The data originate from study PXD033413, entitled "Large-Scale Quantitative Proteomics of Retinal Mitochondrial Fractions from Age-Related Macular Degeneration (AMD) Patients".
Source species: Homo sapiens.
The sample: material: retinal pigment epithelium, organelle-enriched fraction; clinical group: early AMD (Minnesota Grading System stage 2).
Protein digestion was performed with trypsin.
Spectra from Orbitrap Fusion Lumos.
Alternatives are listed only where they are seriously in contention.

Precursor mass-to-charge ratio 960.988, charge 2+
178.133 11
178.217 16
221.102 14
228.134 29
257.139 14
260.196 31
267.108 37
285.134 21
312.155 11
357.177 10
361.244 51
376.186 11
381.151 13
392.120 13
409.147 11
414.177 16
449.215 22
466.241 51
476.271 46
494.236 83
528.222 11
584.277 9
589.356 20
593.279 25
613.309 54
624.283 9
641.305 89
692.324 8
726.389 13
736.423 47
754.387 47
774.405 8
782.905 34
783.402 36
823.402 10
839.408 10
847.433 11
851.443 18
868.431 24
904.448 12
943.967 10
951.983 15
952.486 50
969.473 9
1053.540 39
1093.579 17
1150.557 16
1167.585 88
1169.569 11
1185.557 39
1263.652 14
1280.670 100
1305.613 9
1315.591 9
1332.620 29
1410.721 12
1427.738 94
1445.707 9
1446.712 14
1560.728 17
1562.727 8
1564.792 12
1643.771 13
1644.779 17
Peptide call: LNEHFLNTTDFLDTIK
Est. probability: 0.99
Competing matches: none
Chemical formula: C87H133N21O28
Calculated monoisotopic mass: 1919.9629 Da
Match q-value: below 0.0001
Species: Homo sapiens
Neutral mass: 1919.961 Da
Fragment ions: b2 228.13, HF-CO internal 257.14, y2 260.20, EH internal 267.11, HF internal 285.13, b3 357.18, y3 361.24, DFL internal 376.19, NEH internal 381.15, EHF internal 414.18, a4 466.24, y4 476.27, b4 494.24, NEHF internal 528.22, b10-H2O^2 584.28, y5 589.36, b10^2 593.28, a5 613.31, b5-NH3 624.28, b5 641.31, a6 726.39, y6 736.42, b6 754.39, y13^2 782.91, y13^2 isotope 783.40, y14^2 847.43, y7 851.44, b7 868.43, y15^2 904.45, prec-H2O^2 951.98, b8 969.47, y9 1053.54, y10-NH3 1150.56, y10 1167.59, b10 1185.56, y11-NH3 1263.65, y11 1280.67, b11-NH3 1315.59, b11 1332.62, y12-NH3 1410.72, y12 1427.74, b12 1445.71, b12 isotope 1446.71, b13 1560.73, y13 1564.79, b14-H2O 1643.77, b14-H2O isotope 1644.78